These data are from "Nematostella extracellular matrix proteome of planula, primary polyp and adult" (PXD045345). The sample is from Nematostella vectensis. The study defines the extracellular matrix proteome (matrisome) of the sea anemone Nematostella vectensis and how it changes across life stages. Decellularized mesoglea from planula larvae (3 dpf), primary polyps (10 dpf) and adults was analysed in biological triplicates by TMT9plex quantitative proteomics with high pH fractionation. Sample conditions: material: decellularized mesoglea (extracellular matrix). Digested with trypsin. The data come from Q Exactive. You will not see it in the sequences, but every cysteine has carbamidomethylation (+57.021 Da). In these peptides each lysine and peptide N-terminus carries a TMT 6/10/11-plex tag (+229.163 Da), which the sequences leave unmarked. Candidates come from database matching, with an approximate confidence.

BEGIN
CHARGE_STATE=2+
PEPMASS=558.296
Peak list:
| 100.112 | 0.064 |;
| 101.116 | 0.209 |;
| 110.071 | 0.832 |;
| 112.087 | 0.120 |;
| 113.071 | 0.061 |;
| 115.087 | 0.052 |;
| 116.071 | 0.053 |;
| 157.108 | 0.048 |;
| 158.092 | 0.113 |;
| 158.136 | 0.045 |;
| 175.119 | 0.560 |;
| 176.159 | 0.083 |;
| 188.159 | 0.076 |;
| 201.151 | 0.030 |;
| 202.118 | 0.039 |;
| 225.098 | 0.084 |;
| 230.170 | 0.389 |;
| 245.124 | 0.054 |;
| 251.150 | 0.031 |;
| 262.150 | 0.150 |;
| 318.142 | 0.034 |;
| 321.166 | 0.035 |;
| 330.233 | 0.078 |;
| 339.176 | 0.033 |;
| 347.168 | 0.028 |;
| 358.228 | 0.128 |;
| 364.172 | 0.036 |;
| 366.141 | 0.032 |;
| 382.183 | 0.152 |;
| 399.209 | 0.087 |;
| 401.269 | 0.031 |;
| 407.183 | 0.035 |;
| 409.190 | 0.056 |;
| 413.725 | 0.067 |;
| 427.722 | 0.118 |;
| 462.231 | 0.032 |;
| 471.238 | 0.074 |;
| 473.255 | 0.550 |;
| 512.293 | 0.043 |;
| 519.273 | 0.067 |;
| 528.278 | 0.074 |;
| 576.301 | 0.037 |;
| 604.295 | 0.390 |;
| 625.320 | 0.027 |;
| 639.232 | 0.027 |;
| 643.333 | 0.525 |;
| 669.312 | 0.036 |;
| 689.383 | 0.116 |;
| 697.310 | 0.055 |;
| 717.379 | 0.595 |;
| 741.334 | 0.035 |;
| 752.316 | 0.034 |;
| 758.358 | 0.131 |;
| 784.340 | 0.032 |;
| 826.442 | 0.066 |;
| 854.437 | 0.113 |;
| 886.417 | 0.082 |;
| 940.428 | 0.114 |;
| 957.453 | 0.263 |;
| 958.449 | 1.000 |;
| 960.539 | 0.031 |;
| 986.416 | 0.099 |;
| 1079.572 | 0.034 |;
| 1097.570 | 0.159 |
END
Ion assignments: 110.071 -> imm. H, 717.379 -> b_4, 175.119 -> y_1, 473.255 -> b_2, 643.333 -> y_5, 604.295 -> b_3, 230.170 -> cleaved tag, 382.183 -> y_3-17, 262.150 -> y_2, 758.358 -> y_6, 358.228 -> b_1, 112.087 -> imm. R-17, 427.722 -> b_5(2+), 689.383 -> a_4, 854.437 -> b_5, 158.092 -> y_1-17, 399.209 -> y_3, 225.098 -> int. HS, 330.233 -> a_1, 471.238 -> b_6(2+), 826.442 -> a_5, 245.124 -> y_2-17, 157.108 -> y_1-18, 512.293 -> y_4, 576.301 -> a_3, 741.334 -> y_6-17, 462.231 -> b_6-18(2+), 251.150 -> int. LH, 625.320 -> y_5-18
ID: QDMLHSR
Estimated probability: 99%
Calculated mass: 1114.5756 Da | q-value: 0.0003 | Source protein: Uncharacterized protein (NEMVEDRAFT_v1g234118, A7RKI8) | Species: Nematostella vectensis | Order taken from the database: none